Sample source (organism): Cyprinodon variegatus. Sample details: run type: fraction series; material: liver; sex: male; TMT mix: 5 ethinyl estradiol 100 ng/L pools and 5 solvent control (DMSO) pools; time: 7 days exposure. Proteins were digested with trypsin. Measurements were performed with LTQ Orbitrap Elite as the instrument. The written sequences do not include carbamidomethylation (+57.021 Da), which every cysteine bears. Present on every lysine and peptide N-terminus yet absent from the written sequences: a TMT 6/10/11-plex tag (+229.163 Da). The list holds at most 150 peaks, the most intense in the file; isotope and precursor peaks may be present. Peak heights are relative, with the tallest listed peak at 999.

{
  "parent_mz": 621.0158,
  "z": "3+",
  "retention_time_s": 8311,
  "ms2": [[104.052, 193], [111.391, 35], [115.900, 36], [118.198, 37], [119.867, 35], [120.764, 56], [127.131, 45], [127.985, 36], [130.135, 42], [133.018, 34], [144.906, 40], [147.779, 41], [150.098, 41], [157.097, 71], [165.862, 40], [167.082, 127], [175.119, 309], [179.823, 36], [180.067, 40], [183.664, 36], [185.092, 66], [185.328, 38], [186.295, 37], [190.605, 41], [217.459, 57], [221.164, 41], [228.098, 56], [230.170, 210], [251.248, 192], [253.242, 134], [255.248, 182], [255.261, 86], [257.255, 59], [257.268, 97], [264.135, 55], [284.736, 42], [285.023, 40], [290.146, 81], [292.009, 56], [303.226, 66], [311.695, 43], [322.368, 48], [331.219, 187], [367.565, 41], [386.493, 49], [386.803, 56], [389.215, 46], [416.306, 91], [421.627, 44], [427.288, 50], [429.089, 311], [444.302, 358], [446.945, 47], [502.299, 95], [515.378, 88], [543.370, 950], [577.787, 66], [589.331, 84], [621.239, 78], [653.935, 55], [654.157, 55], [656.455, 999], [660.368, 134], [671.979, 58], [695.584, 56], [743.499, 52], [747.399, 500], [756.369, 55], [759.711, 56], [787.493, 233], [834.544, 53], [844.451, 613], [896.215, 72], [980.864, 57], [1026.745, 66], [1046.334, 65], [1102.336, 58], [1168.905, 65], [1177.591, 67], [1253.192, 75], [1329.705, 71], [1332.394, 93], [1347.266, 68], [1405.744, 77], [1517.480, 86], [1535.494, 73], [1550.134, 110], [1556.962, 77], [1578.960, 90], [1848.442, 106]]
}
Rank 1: TIVLMETPSASLVDR (99%)
PTMs: only the fixed ones
Chemical formula: C78[13C]4H142N19[15N]O26S
Calculated mass: 1860.0229 Da
Precursor mass error: +1.4 ppm
Bond coverage: 13 of 14
Order not shown by the fragments: E6-T7
Matched peaks: 175.119 = y1 | 290.146 = y2 | 389.215 = y3 | 502.299 = y4 | 589.331 = y5 | 660.368 = y6 | 747.399 = y7 | 844.451 = y8 | 331.219 = b1 | 444.302 = b2 | 543.370 = b3 | 656.455 = b4 | 787.493 = b5 | 303.226 = a1 | 416.306 = a2 | 515.378 = a3 | 157.097 = internal-PS-CO | 167.082 = internal-PS-H2O | 185.092 = internal-PS | 104.052 = immonium M | 230.170 = intact tag | 127.131 = tag reporter | 130.135 = tag reporter